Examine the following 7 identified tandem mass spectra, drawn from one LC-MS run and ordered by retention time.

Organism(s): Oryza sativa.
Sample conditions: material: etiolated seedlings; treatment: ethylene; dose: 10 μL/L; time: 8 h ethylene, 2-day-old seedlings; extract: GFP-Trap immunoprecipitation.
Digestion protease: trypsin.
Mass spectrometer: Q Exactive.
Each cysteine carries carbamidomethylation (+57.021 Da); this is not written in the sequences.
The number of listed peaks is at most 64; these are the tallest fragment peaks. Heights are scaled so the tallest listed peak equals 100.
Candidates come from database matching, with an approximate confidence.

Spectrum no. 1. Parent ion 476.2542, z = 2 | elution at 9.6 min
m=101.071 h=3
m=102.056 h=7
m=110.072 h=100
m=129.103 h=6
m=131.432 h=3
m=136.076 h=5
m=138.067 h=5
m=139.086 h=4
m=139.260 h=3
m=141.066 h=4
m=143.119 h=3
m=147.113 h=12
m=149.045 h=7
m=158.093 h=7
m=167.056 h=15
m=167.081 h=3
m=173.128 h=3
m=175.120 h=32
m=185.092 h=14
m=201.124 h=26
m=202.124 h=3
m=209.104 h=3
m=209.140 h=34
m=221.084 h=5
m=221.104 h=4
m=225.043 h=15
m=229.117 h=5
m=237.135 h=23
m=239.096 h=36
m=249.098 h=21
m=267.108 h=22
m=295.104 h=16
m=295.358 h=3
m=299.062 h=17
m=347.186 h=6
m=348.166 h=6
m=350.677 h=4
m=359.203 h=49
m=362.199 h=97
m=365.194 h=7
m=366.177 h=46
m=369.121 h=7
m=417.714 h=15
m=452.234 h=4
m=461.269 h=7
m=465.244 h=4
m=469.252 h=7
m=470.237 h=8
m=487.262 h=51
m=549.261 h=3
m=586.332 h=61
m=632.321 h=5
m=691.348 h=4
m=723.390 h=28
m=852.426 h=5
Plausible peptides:
  VEHVQPSR (0.99)
Mods: none; Neutral mass: 950.494 Da
Assignments:
m=101.071 h=3 Imm-Q
m=102.056 h=7 Imm-E
m=110.072 h=100 Imm-H
m=129.103 h=6 ?
m=131.432 h=3 ?
m=136.076 h=5 ?
m=138.067 h=5 ?
m=139.086 h=4 ?
m=139.260 h=3 ?
m=141.066 h=4 ?
m=143.119 h=3 ?
m=147.113 h=12 ?
m=149.045 h=7 ?
m=158.093 h=7 y1-17
m=167.056 h=15 ?
m=167.081 h=3 int. PS-18
m=173.128 h=3 ?
m=175.120 h=32 y1
m=185.092 h=14 int. PS
m=201.124 h=26 a2
m=202.124 h=3 ?
m=209.104 h=3 ?
m=209.140 h=34 int. HV-28
m=221.084 h=5 ?
m=221.104 h=4 ?
m=225.043 h=15 ?
m=229.117 h=5 b2
m=237.135 h=23 int. HV
m=239.096 h=36 ?
m=249.098 h=21 int. EH-18
m=267.108 h=22 int. EH
m=295.104 h=16 ?
m=295.358 h=3 ?
m=299.062 h=17 ?
m=347.186 h=6 ?
m=348.166 h=6 b3-18
m=350.677 h=4 ?
m=359.203 h=49 y3
m=362.199 h=97 y6^2
m=365.194 h=7 int. HVQ
m=366.177 h=46 b3
m=369.121 h=7 ?
m=417.714 h=15 y7-18^2
m=452.234 h=4 ?
m=461.269 h=7 ?
m=465.244 h=4 b4
m=469.252 h=7 y4-18
m=470.237 h=8 y4-17
m=487.262 h=51 y4
m=549.261 h=3 ?
m=586.332 h=61 y5
m=632.321 h=5 ?
m=691.348 h=4 ?
m=723.390 h=28 y6
m=852.426 h=5 y7

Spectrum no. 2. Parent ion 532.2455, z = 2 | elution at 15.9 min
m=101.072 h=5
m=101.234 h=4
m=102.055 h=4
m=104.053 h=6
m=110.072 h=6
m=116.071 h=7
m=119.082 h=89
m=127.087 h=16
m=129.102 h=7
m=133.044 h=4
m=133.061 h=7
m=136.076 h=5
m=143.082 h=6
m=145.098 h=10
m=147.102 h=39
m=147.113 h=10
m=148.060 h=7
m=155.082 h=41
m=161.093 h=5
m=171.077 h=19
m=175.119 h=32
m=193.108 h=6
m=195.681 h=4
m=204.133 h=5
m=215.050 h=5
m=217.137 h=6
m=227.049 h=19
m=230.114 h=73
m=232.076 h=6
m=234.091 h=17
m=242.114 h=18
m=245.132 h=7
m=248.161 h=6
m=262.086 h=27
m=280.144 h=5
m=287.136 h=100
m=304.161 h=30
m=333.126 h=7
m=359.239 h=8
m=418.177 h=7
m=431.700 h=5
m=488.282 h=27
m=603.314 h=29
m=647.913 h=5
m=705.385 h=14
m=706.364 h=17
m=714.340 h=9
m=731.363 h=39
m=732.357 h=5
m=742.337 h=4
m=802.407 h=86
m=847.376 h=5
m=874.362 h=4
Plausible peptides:
  TCAQDEALR (0.99)
Mods: only the fixed ones; Neutral mass: 1062.476 Da
Assignments:
m=101.072 h=5 Imm-Q
m=101.234 h=4 ?
m=102.055 h=4 Imm-E
m=104.053 h=6 ?
m=110.072 h=6 ?
m=116.071 h=7 ?
m=119.082 h=89 ?
m=127.087 h=16 ?
m=129.102 h=7 ?
m=133.044 h=4 Imm-C(cam)
m=133.061 h=7 ?
m=136.076 h=5 ?
m=143.082 h=6 ?
m=145.098 h=10 ?
m=147.102 h=39 ?
m=147.113 h=10 ?
m=148.060 h=7 ?
m=155.082 h=41 ?
m=161.093 h=5 ?
m=171.077 h=19 ?
m=175.119 h=32 y1
m=193.108 h=6 ?
m=195.681 h=4 ?
m=204.133 h=5 ?
m=215.050 h=5 ?
m=217.137 h=6 ?
m=227.049 h=19 ?
m=230.114 h=73 ?
m=232.076 h=6 ?
m=234.091 h=17 a2
m=242.114 h=18 ?
m=245.132 h=7 ?
m=248.161 h=6 ?
m=262.086 h=27 b2
m=280.144 h=5 ?
m=287.136 h=100 ?
m=304.161 h=30 ?
m=333.126 h=7 b3
m=359.239 h=8 y3
m=418.177 h=7 ?
m=431.700 h=5 ?
m=488.282 h=27 y4
m=603.314 h=29 y5
m=647.913 h=5 ?
m=705.385 h=14 ?
m=706.364 h=17 ?
m=714.340 h=9 y6-17
m=731.363 h=39 y6
m=732.357 h=5 ?
m=742.337 h=4 ?
m=802.407 h=86 y7
m=847.376 h=5 ?
m=874.362 h=4 ?

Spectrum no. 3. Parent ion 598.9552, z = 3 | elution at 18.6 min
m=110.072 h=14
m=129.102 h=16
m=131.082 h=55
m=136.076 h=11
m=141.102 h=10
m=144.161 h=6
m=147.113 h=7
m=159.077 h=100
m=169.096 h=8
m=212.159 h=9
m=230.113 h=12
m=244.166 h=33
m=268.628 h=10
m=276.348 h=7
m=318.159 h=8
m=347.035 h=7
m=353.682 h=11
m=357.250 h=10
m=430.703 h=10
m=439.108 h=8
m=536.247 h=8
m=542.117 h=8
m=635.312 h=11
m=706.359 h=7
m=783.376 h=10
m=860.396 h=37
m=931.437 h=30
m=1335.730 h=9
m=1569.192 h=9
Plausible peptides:
  SAAPAETHVAPSEDSTPK (0.90)
Mods: none; Protein match: dihydrolipoyllysine-residue succinyltransferase (Os04g0394200, A3ATC6); Position in protein: 150-167; Neutral mass: 1793.844 Da
Assignments:
m=110.072 h=14 Imm-H
m=129.102 h=16 y1-18
m=131.082 h=55 a2
m=136.076 h=11 ?
m=141.102 h=10 int. AP-28
m=144.161 h=6 ?
m=147.113 h=7 y1
m=159.077 h=100 b2
m=169.096 h=8 int. AP
m=212.159 h=9 ?
m=230.113 h=12 b3
m=244.166 h=33 y2
m=268.628 h=10 ?
m=276.348 h=7 ?
m=318.159 h=8 ?
m=347.035 h=7 ?
m=353.682 h=11 ?
m=357.250 h=10 ?
m=430.703 h=10 y8^2
m=439.108 h=8 ?
m=536.247 h=8 int. PAETH
m=542.117 h=8 ?
m=635.312 h=11 int. PAETHV
m=706.359 h=7 ?
m=783.376 h=10 y15^2
m=860.396 h=37 y8
m=931.437 h=30 y9
m=1335.730 h=9 ?
m=1569.192 h=9 ?

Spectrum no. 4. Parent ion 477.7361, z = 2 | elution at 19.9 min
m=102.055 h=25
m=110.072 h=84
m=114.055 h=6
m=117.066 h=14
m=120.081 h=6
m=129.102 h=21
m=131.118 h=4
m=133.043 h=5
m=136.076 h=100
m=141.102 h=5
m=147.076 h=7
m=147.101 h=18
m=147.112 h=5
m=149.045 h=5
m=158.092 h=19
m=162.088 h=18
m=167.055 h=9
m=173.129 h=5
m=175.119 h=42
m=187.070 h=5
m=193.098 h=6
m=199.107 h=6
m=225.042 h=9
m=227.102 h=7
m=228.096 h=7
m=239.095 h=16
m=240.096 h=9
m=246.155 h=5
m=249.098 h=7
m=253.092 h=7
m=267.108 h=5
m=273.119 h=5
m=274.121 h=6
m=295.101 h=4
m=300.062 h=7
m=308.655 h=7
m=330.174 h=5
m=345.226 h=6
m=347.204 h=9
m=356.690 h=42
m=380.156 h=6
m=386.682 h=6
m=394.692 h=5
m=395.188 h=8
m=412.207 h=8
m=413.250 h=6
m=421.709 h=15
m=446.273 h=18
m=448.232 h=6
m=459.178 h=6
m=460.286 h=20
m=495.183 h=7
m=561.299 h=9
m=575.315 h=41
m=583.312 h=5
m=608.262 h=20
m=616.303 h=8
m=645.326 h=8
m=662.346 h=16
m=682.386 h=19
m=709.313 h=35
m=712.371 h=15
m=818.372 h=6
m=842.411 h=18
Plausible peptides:
  [+42.0106]-AEHDLTAR (0.99)
Mods: acetylation on the N-terminus; Neutral mass: 953.458 Da
Assignments:
m=102.055 h=25 Imm-E
m=110.072 h=84 Imm-H
m=114.055 h=6 b1
m=117.066 h=14 ?
m=120.081 h=6 ?
m=129.102 h=21 ?
m=131.118 h=4 ?
m=133.043 h=5 ?
m=136.076 h=100 ?
m=141.102 h=5 ?
m=147.076 h=7 ?
m=147.101 h=18 ?
m=147.112 h=5 ?
m=149.045 h=5 ?
m=158.092 h=19 y1-17
m=162.088 h=18 ?
m=167.055 h=9 ?
m=173.129 h=5 ?
m=175.119 h=42 y1
m=187.070 h=5 ?
m=193.098 h=6 ?
m=199.107 h=6 ?
m=225.042 h=9 ?
m=227.102 h=7 ?
m=228.096 h=7 ?
m=239.095 h=16 ?
m=240.096 h=9 ?
m=246.155 h=5 y2
m=249.098 h=7 int. EH-18
m=253.092 h=7 int. HD
m=267.108 h=5 int. EH
m=273.119 h=5 ?
m=274.121 h=6 ?
m=295.101 h=4 ?
m=300.062 h=7 ?
m=308.655 h=7 ?
m=330.174 h=5 y3-17
m=345.226 h=6 ?
m=347.204 h=9 y3
m=356.690 h=42 y6^2
m=380.156 h=6 b3
m=386.682 h=6 ?
m=394.692 h=5 ?
m=395.188 h=8 ?
m=412.207 h=8 y7-18^2
m=413.250 h=6 ?
m=421.709 h=15 ?
m=446.273 h=18 ?
m=448.232 h=6 ?
m=459.178 h=6 ?
m=460.286 h=20 y4
m=495.183 h=7 b4
m=561.299 h=9 ?
m=575.315 h=41 y5
m=583.312 h=5 ?
m=608.262 h=20 b5
m=616.303 h=8 ?
m=645.326 h=8 ?
m=662.346 h=16 ?
m=682.386 h=19 ?
m=709.313 h=35 b6
m=712.371 h=15 y6
m=818.372 h=6 ?
m=842.411 h=18 ?

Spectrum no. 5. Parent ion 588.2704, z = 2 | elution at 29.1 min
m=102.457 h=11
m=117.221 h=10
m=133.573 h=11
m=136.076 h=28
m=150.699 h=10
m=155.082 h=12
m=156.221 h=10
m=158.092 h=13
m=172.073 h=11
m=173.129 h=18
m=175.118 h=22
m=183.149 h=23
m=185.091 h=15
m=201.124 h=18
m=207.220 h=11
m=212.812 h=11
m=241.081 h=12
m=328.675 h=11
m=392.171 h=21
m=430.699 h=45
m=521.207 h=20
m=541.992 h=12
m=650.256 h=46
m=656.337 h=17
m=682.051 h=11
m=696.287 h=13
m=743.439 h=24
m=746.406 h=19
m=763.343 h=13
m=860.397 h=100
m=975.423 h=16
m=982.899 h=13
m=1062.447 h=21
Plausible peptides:
  ISDPLEEGCR (0.99)
Mods: only the fixed ones; Neutral mass: 1174.526 Da
Assignments:
m=102.457 h=11 ?
m=117.221 h=10 ?
m=133.573 h=11 ?
m=136.076 h=28 ?
m=150.699 h=10 ?
m=155.082 h=12 ?
m=156.221 h=10 ?
m=158.092 h=13 y1-17
m=172.073 h=11 ?
m=173.129 h=18 a2
m=175.118 h=22 y1
m=183.149 h=23 ?
m=185.091 h=15 ?
m=201.124 h=18 b2
m=207.220 h=11 ?
m=212.812 h=11 ?
m=241.081 h=12 ?
m=328.675 h=11 ?
m=392.171 h=21 y3
m=430.699 h=45 y7^2
m=521.207 h=20 y4
m=541.992 h=12 ?
m=650.256 h=46 y5
m=656.337 h=17 ?
m=682.051 h=11 ?
m=696.287 h=13 ?
m=743.439 h=24 ?
m=746.406 h=19 ?
m=763.343 h=13 y6
m=860.397 h=100 y7
m=975.423 h=16 y8
m=982.899 h=13 ?
m=1062.447 h=21 y9

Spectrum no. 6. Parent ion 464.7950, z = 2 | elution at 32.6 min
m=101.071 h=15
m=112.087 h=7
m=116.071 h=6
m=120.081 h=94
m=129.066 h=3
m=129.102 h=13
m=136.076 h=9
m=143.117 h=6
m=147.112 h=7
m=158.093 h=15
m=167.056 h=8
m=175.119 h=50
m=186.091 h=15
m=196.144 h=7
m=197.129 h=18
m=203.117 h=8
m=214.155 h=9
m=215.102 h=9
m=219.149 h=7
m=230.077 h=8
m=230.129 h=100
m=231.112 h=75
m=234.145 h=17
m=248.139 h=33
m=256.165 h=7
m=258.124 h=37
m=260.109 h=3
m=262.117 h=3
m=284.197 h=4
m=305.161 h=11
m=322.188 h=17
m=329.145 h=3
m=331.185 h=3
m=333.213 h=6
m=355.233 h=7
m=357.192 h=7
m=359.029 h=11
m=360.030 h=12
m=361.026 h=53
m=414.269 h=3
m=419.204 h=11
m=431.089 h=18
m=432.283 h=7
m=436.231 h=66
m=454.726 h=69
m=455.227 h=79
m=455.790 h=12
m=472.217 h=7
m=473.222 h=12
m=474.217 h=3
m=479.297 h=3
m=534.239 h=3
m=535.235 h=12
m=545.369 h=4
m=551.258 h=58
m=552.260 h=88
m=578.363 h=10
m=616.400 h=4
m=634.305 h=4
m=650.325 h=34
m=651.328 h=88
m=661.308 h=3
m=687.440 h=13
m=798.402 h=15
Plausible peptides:
  QLAALVVSK (0.90)
Mods: none; Neutral mass: 927.575 Da
Assignments:
m=101.071 h=15 a1
m=112.087 h=7 ?
m=116.071 h=6 ?
m=120.081 h=94 ?
m=129.066 h=3 ?
m=129.102 h=13 y1-18
m=136.076 h=9 ?
m=143.117 h=6 ?
m=147.112 h=7 y1
m=158.093 h=15 ?
m=167.056 h=8 ?
m=175.119 h=50 ?
m=186.091 h=15 ?
m=196.144 h=7 ?
m=197.129 h=18 ?
m=203.117 h=8 ?
m=214.155 h=9 a2
m=215.102 h=9 ?
m=219.149 h=7 ?
m=230.077 h=8 ?
m=230.129 h=100 ?
m=231.112 h=75 ?
m=234.145 h=17 y2
m=248.139 h=33 ?
m=256.165 h=7 ?
m=258.124 h=37 ?
m=260.109 h=3 ?
m=262.117 h=3 ?
m=284.197 h=4 ?
m=305.161 h=11 ?
m=322.188 h=17 ?
m=329.145 h=3 ?
m=331.185 h=3 ?
m=333.213 h=6 y3
m=355.233 h=7 ?
m=357.192 h=7 ?
m=359.029 h=11 ?
m=360.030 h=12 ?
m=361.026 h=53 ?
m=414.269 h=3 y4-18
m=419.204 h=11 ?
m=431.089 h=18 ?
m=432.283 h=7 y4
m=436.231 h=66 ?
m=454.726 h=69 ?
m=455.227 h=79 ?
m=455.790 h=12 prec-18^2
m=472.217 h=7 ?
m=473.222 h=12 ?
m=474.217 h=3 ?
m=479.297 h=3 b5-18
m=534.239 h=3 ?
m=535.235 h=12 ?
m=545.369 h=4 y5
m=551.258 h=58 ?
m=552.260 h=88 ?
m=578.363 h=10 b6-18
m=616.400 h=4 y6
m=634.305 h=4 ?
m=650.325 h=34 ?
m=651.328 h=88 ?
m=661.308 h=3 ?
m=687.440 h=13 y7
m=798.402 h=15 ?

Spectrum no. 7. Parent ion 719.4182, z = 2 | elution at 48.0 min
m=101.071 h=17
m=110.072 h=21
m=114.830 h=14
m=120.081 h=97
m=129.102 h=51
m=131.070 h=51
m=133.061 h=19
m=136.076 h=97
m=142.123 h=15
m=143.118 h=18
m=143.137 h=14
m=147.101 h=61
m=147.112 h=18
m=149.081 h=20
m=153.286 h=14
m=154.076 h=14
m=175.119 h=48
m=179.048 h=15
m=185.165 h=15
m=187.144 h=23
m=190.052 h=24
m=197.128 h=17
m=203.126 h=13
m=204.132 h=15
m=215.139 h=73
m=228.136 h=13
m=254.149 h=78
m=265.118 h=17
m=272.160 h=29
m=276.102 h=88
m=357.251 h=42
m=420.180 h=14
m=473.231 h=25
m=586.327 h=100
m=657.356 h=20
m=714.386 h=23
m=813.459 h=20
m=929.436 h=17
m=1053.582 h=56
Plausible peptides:
  ITGIPSLVAIGPDGK (0.99)
Mods: none; Protein match: Probable nucleoredoxin 1-2 (Os03g0405900, Q7Y0F2); Position in protein: 444-458; Neutral mass: 1436.822 Da
Assignments:
m=101.071 h=17 ?
m=110.072 h=21 ?
m=114.830 h=14 ?
m=120.081 h=97 ?
m=129.102 h=51 y1-18
m=131.070 h=51 ?
m=133.061 h=19 ?
m=136.076 h=97 ?
m=142.123 h=15 ?
m=143.118 h=18 ?
m=143.137 h=14 ?
m=147.101 h=61 ?
m=147.112 h=18 y1
m=149.081 h=20 ?
m=153.286 h=14 ?
m=154.076 h=14 ?
m=175.119 h=48 ?
m=179.048 h=15 ?
m=185.165 h=15 ?
m=187.144 h=23 a2
m=190.052 h=24 ?
m=197.128 h=17 b2-18
m=203.126 h=13 ?
m=204.132 h=15 y2
m=215.139 h=73 b2
m=228.136 h=13 ?
m=254.149 h=78 b3-18
m=265.118 h=17 ?
m=272.160 h=29 b3
m=276.102 h=88 ?
m=357.251 h=42 ?
m=420.180 h=14 ?
m=473.231 h=25 y5
m=586.327 h=100 y6
m=657.356 h=20 y7
m=714.386 h=23 ?
m=813.459 h=20 ?
m=929.436 h=17 ?
m=1053.582 h=56 y11